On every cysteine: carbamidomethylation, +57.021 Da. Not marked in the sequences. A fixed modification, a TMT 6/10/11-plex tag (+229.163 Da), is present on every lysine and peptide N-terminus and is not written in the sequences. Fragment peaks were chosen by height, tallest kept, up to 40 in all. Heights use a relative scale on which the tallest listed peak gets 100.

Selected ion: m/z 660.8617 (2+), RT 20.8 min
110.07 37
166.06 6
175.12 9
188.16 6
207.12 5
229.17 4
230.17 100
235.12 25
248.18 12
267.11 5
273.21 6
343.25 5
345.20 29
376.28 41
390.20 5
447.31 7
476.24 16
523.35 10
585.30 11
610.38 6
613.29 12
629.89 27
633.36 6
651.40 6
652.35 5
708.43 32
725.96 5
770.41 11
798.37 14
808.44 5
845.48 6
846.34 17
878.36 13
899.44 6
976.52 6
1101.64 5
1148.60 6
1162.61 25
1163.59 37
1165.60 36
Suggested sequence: DMHGQFK
P(correct): 0.99
Mods: only the fixed ones | Theoretical neutral mass: 1319.7062 Da | Mass error: +2.0 ppm | Intensity explained: 52% | Bond coverage: 6 of 6 | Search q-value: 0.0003 | From protein: Protein transport protein Sec23A (SEC23A, Q15436) | Organism: Homo sapiens | Residues the ladder does not order: none
Interpreted peaks: y1 = 376.28, y2 = 523.35, y3 = 651.40, y4 = 708.43, y5 = 845.48, y6 = 976.52, b1 = 345.20, b2 = 476.24, b3 = 613.29, b5 = 798.37, a3 = 585.30, parent-17^2 = 652.35, H immonium = 110.07, tag ion = 230.17

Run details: Source organism: Homo sapiens. Conditions of this sample: run type: fraction series; material: synovial tissue; mixed groups: rheumatoid arthritis pools and osteoarthritis pools; extract: high pH reversed-phase peptide fraction. Proteolysis: trypsin. Setup: Q Exactive, HCD.